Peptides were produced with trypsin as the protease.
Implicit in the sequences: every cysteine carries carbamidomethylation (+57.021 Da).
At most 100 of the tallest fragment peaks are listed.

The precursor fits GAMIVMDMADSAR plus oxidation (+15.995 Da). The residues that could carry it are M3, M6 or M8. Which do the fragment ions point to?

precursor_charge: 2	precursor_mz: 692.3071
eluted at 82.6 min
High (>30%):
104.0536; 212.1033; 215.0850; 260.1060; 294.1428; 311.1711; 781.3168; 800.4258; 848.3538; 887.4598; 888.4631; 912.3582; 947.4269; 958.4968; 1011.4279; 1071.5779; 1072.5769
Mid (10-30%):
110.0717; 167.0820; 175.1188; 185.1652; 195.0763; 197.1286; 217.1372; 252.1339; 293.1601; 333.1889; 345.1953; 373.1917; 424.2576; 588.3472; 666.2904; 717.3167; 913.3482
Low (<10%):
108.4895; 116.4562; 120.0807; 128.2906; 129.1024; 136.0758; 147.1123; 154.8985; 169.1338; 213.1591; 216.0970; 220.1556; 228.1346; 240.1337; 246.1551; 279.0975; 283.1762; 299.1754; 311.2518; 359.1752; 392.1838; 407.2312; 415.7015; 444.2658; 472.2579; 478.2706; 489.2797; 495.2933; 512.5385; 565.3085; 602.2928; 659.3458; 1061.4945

The site is M8, that is, GAMIVMDM(ox)ADSAR. The signal assigned to y6 at 666.2904 and y7 at 781.3168 is compatible with M8 and not with M6. The fragment evidence, b3 at 260.1060, y8 at 912.3582 and y9 at 1011.4279, agrees with M8 but not with M3.

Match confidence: 99%
Identified fragments: 104.05 = M immonium; 175.12 = y1; 246.16 = y2; 260.11 = b3; 333.19 = y3; 345.20 = a4; 373.19 = b4; 444.27 = a5; 472.26 = b5; 602.29 = y6-CH4SO; 666.29 = y6; 717.32 = y7-CH4SO; 781.32 = y7; 848.35 = y8-CH4SO; 912.36 = y8; 947.43 = y9-CH4SO; 1011.43 = y9
Probable second peptide in the scan: NPVIASPDVGGVTR [z=2] - 212.10 = b2; 311.17 = b3; 424.26 = b4; 489.28 = y5; 495.29 = b5; 588.35 = y6; 800.43 = y8; 887.46 = y9; 958.50 = y10; 1071.58 = y11